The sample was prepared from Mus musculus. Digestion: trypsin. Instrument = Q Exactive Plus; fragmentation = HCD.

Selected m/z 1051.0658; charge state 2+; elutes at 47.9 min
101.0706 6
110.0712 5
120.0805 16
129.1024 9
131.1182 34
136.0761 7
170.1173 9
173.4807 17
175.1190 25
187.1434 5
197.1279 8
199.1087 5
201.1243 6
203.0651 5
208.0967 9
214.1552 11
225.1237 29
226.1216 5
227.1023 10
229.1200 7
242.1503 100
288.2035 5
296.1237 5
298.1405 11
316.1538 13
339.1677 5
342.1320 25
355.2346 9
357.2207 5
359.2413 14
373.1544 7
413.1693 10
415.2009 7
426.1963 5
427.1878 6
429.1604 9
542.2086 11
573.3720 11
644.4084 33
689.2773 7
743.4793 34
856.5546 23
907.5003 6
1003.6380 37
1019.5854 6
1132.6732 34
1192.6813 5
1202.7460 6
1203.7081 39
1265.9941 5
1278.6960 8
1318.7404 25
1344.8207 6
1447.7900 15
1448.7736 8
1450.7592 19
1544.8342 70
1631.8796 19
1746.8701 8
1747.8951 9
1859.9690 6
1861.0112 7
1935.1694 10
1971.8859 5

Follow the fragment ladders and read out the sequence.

The uncharged mass of the precursor at m/z 1051.0658 (2+) is 2100.117 Da.

y ions, from the C-terminus, starting at water plus a proton (19.018):
y1 175.1190: +156.1012 = R
y2 288.2035: +113.0845 = L/I
y3 359.2413: +71.0378 = A
y? 573.3720: +214.1307 = a gap that may be L/I + T (this step gives no order)
y? 644.4084: +71.0364 = A
y? 743.4793: +99.0709 = V
y? 856.5546: +113.0753 = L/I
y? 1003.6380: +147.0834 = F
y? 1132.6732: +129.0352 = E
y? 1203.7081: +71.0349 = A
y? 1318.7404: +115.0323 = D
y? 1447.7900: +129.0496 = E
y? 1544.8342: +97.0442 = P
y? 1631.8796: +87.0454 = S
MH+ minus the last y ion: 469.24 = an unassigned stretch

The b ions, taken from the N-terminus, build up from a proton (1.007):
b2 242.1503: +241.1430 = a gap that may be L/I + Q (this step gives no order)
b3 355.2346: +113.0843 = L/I

Between the cleavages of b 355.2346 and y 1631.8796, by the precursor mass: 115.02 = D

What the steps support is [241.1430]LDSPEDAEFLVA[214.1307]ALR; they leave the rest open. Leu and Ile weigh the same, so both are written L.

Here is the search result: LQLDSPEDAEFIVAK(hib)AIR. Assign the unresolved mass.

Gap 241.1430 -> LQ (241.143)
Gap 214.1307 -> K(hib) (214.132)
Peptide mass: 2100.110 Da (calculated).

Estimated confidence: 90%
Explained peaks: 101.07 Q immonium, 120.08 F immonium, 175.12 y1, 199.11 internal PE-CO, 201.12 internal LD-CO, 203.07 internal DS, 214.16 a2, 225.12 b2-NH3, 227.10 internal PE, 229.12 internal LD, 242.15 b2, 288.20 y2, 342.13 internal PED, 355.23 b3, 359.24 y3, 413.17 internal PEDA, 429.16 internal DSPE, 542.21 internal PEDAE, 573.37 y4, 644.41 y5, 689.28 internal PEDAEF, 743.48 y6, 856.55 y7, 1003.64 y8, 1132.67 y9, 1203.71 y10, 1318.74 y11, 1447.79 y12, 1544.83 y13, 1631.88 y14, 1859.97 y16